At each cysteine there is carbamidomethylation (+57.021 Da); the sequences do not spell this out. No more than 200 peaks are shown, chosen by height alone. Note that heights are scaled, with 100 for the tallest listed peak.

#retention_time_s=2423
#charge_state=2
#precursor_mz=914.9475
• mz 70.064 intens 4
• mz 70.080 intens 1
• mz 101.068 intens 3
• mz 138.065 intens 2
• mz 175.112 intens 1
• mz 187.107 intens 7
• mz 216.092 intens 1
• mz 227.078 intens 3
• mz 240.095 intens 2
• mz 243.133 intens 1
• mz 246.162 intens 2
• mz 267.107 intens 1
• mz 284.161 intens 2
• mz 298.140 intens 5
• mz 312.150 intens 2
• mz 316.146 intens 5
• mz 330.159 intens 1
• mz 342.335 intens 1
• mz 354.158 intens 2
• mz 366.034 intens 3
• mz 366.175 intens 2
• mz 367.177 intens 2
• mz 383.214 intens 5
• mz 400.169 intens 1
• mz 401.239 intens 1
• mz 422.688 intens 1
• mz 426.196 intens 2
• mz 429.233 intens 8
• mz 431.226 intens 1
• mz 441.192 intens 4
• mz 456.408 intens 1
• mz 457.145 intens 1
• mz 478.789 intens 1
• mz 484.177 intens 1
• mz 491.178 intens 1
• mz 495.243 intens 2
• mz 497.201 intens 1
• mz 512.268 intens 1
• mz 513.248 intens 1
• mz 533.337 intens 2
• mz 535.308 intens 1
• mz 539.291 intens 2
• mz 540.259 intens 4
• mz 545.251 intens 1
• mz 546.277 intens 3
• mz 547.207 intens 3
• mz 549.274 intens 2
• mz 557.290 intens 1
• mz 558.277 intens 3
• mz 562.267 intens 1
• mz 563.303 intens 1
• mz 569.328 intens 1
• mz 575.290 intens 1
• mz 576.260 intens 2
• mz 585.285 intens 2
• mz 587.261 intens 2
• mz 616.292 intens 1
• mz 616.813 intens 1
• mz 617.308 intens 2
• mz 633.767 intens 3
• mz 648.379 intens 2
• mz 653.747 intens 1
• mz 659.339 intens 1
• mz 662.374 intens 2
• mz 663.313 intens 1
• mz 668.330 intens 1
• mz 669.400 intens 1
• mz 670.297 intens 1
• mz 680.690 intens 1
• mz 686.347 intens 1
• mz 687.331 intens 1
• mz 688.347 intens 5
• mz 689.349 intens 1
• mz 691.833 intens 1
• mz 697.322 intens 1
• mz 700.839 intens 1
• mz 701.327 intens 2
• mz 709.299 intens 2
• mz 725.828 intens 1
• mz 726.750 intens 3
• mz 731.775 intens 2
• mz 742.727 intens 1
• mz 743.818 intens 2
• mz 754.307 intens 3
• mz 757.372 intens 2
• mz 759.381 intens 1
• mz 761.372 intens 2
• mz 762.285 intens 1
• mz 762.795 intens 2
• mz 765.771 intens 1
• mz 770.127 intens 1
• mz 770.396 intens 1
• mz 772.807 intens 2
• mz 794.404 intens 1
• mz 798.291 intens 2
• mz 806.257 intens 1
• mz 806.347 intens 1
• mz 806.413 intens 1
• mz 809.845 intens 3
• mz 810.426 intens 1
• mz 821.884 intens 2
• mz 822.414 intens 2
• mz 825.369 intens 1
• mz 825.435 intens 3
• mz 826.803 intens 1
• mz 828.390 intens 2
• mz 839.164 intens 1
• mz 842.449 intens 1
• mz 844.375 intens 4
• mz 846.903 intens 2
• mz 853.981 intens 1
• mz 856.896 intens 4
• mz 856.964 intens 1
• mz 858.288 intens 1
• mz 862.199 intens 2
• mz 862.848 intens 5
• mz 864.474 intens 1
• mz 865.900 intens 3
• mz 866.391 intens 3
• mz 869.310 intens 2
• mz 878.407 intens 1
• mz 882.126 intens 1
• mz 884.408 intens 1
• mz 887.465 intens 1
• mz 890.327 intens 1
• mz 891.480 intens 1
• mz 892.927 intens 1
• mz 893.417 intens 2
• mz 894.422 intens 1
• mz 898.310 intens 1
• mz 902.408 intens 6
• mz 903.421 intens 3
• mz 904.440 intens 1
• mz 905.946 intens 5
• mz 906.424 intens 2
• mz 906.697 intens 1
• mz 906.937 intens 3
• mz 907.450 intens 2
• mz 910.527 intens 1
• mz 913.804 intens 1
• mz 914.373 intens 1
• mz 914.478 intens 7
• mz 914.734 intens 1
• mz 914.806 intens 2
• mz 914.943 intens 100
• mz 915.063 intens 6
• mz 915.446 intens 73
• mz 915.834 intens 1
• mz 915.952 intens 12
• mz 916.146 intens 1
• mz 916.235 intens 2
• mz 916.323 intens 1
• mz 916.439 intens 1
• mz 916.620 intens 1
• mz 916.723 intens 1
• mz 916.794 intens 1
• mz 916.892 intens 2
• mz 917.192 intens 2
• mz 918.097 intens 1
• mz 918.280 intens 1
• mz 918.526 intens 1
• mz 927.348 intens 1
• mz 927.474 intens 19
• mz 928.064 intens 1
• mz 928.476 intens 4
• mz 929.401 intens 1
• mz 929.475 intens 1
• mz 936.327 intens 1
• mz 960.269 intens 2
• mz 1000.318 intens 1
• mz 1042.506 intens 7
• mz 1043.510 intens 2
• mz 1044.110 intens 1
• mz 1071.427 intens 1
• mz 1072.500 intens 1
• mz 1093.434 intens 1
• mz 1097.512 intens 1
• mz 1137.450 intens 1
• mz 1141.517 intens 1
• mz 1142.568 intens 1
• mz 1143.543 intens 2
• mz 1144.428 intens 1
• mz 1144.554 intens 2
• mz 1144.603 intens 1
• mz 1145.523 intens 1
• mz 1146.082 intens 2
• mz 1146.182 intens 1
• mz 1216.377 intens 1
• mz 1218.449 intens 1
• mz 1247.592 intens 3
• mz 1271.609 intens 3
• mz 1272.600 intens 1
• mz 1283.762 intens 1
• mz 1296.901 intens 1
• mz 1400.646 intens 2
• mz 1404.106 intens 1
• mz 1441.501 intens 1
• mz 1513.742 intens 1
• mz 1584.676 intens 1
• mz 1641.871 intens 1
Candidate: VSEIEQTDPAAAAYHAR
Match confidence: very strong, 99%
Modifications: none
Bond coverage: 12 of 16
Protein: DUF2267 domain-containing protein (HFX_1777, I3R5H2)
Location: 77-93
Species: Haloferax mediterranei
Residues the ladder does not order: V1-S2, P9-A10, H15-R17
Annotated peaks: 70.06 -> Imm-P, 187.11 -> b2, 243.13 -> internal EI, 298.14 -> b3-H2O, 316.15 -> b3, 383.21 -> y3, 401.24 -> a4, 429.23 -> b4, 513.25 -> y10-NH3++, 540.26 -> b5-H2O, 546.28 -> y4, 558.28 -> b5, 617.31 -> y5, 668.33 -> b6-H2O, 686.35 -> b6, 688.35 -> y6, 689.35 -> y6 isotope, 691.83 -> y13-H2O++, 700.84 -> y13++, 757.37 -> y14++, 759.38 -> y7, 821.88 -> y15++, 856.90 -> y16-NH3++, 884.41 -> b8-H2O, 902.41 -> b8, 905.95 -> prec-H2O++, 906.42 -> prec-NH3++, 914.94 -> prec++, 915.45 -> prec++ isotope, 915.95 -> prec++ 2nd isotope, 927.47 -> y9, 928.48 -> y9 isotope, 929.48 -> y9 2nd isotope, 1042.51 -> y10, 1043.51 -> y10 isotope, 1141.52 -> b11, 1143.54 -> y11, 1144.55 -> y11 isotope, 1271.61 -> y12, 1400.65 -> y13, 1513.74 -> y14

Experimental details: The biological material was derived from Haloferax mediterranei ATCC 33500. Sample conditions: strain: R-4 (ATCC 33500); material: membrane fraction (detergent micelles); genotype: wild type; treatment: anaerobic with 50 mM nitrate (denitrifying); time: 6 days anaerobic incubation; medium: 20% salt water with 0.5% yeast extract; extract: Triton X-100 solubilised membrane proteins; method: reversed-phase peptide LC, positive ESI QTOF, Auto MS/MS. The protein sample was treated with trypsin for digestion. Tandem mass spectra were obtained by CID.